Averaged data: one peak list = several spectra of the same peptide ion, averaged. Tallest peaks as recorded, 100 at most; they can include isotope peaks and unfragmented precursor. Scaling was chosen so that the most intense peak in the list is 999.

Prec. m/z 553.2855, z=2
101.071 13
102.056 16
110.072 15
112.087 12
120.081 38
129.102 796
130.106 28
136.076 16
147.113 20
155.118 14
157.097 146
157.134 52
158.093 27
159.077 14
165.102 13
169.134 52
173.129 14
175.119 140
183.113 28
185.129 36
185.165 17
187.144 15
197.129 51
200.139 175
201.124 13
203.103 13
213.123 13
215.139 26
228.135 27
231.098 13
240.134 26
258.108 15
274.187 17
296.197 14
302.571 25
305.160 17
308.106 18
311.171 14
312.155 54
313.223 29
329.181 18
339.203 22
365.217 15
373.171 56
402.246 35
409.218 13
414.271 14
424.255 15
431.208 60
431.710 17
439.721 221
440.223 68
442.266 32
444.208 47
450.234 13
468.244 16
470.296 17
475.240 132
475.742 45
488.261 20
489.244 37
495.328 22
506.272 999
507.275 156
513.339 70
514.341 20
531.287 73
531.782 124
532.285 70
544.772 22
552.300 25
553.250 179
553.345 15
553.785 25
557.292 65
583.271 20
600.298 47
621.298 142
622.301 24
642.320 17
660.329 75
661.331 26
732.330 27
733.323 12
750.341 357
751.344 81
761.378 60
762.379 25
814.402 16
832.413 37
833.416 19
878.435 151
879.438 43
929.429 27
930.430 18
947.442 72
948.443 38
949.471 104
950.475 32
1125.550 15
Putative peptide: (carb)-LAKEDPSFR
Chance of being right: 0.99
Competing matches: nothing close
Monoisotopic mass: 1104.5564 Da; Bonds covered: 7 of 8; Protein match: Elongation factor G (fusA, P0A6M8); Organism: Escherichia coli
Fragment ions:
175.119 → y1
409.218 → y3
506.272 → y4
621.298 → y5
750.341 → y6
878.435 → y7
439.721 → y7^2
949.471 → y8
475.240 → y8^2
157.097 → b1
228.135 → b2
600.298 → b5
158.093 → y1-NH3
305.160 → y2-NH3
488.261 → y4-H2O
489.244 → y4-NH3
732.330 → y6-H2O
431.208 → y7-NH3^2
339.203 → b3-NH3
468.244 → b4-NH3
583.271 → b5-NH3
129.102 → a1
200.139 → a2
544.772 → precursor-NH3^2
311.171 → int. AKE-H2O
329.181 → int. AKE
373.171 → int. KED
444.208 → int. AKED
102.056 → E immonium
112.087 → R-NH3 immonium
120.081 → F immonium
130.106 → a1 iso1
431.710 → y7-NH3^2 iso1
440.223 → y7^2 iso1
475.742 → y8^2 iso1
507.275 → y4 iso1
622.301 → y5 iso1
733.323 → y6-H2O iso1
751.344 → y6 iso1
879.438 → y7 iso1
950.475 → y8 iso1

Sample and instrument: The sample derives from Escherichia coli. Fragmentation: HCD.